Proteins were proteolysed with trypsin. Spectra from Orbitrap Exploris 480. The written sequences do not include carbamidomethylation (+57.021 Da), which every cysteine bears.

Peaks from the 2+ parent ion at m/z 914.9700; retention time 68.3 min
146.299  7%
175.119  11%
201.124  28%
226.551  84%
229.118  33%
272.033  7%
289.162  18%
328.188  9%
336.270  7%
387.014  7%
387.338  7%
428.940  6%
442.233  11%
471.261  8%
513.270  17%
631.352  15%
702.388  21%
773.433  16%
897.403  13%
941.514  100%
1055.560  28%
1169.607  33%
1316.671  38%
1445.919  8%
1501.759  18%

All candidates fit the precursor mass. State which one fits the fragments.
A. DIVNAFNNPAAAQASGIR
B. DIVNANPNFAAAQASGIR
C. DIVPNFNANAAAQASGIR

A; DIVNAFNNPAAAQASGIR.

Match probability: 0.99
Ion assignments:
y1 175.119
y6 631.352
y7 702.388
y8 773.433
y10 941.514
y10^2 471.261
y11 1055.560
y12 1169.607
y13 1316.671
y15 1501.759
b2 229.118
b3 328.188
b4 442.233
b5 513.270
a2 201.124